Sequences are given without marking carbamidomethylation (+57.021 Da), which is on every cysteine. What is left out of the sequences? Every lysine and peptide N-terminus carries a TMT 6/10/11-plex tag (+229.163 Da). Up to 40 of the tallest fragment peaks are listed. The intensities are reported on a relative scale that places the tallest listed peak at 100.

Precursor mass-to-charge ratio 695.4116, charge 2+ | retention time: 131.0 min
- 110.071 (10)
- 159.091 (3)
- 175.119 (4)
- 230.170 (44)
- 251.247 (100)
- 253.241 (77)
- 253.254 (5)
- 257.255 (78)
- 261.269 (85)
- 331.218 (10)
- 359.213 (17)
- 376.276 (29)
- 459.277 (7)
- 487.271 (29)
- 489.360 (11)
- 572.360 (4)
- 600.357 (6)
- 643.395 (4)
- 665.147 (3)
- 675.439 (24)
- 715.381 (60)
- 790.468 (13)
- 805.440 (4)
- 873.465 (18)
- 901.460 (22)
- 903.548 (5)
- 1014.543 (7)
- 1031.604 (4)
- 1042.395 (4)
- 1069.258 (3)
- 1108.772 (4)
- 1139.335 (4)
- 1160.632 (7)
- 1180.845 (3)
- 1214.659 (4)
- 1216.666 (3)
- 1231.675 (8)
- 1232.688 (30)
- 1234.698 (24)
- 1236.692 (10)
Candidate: EQIDWIK, probability 0.99
PTMs: only the fixed ones | Molecular formula: C59[13C]8H106N12[15N]2O17 | Error: +1.2 ppm | Explained intensity: 40% | Cleavages seen: 6 of 6 | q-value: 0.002 | Protein: 2-oxoglutarate dehydrogenase, mitochondrial (MGAL_10B090584, A0A8B6D0A9) | Taxon: Mytilus galloprovincialis | Residues whose order the peaks leave open: none
Assigned peaks: imm. W 159.091; cleaved tag 230.170; a1 331.218; b1 359.213; y1 376.276; a2 459.277; b2 487.271; y2 489.360; a3 572.360; b3 600.357; y3 675.439; b4 715.381; y4 790.468; a5 873.465; b5 901.460; y5 903.548; b6 1014.543; y6 1031.604

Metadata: organism=Mytilus galloprovincialis. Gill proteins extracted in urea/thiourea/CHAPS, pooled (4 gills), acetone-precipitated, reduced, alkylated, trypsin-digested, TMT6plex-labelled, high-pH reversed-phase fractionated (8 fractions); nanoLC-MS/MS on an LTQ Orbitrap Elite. Digest: trypsin. Data acquired on LTQ Orbitrap Elite.